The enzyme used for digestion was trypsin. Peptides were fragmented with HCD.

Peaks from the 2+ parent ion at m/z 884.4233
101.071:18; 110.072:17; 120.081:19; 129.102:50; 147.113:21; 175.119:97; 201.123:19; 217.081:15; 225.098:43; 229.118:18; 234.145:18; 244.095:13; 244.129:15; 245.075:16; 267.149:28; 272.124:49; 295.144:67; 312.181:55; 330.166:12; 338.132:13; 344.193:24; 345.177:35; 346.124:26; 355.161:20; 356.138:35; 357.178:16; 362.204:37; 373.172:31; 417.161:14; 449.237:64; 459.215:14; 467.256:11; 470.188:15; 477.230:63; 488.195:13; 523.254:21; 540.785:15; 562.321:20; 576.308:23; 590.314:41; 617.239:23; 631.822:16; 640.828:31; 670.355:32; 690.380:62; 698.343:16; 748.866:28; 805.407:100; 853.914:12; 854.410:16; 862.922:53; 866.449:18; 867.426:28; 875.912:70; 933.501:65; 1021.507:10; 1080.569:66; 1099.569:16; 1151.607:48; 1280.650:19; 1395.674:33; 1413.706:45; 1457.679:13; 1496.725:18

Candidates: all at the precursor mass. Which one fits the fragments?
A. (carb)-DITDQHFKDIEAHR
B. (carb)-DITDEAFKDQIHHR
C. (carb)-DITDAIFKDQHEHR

Choice B ((carb)-DITDEAFKDQIHHR). Matched b and y fragment ions: 12 for A, 22 for B and 12 for C.

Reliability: firm
Identified fragments:
mz,ion
175.119,y1
312.181,y2
449.237,y3
562.321,y4
690.380,y5
805.407,y6
933.501,y7
467.256,y7(2+)
1080.569,y8
540.785,y8(2+)
1151.607,y9
576.308,y9(2+)
1280.650,y10
640.828,y10(2+)
1395.674,y11
698.343,y11(2+)
1496.725,y12
748.866,y12(2+)
272.124,b2
373.172,b3
488.195,b4
617.239,b5
631.822,y10-18(2+)
355.161,b3-18
470.188,b4-18
244.129,a2
345.177,a3
875.912,p-17(2+)
217.081,internal TD
244.095,internal DQ
245.075,internal DE
330.166,internal ITD
346.124,internal TDE
357.178,internal DQI
417.161,internal TDEA
101.071,Imm-Q
110.072,Imm-H
120.081,Imm-F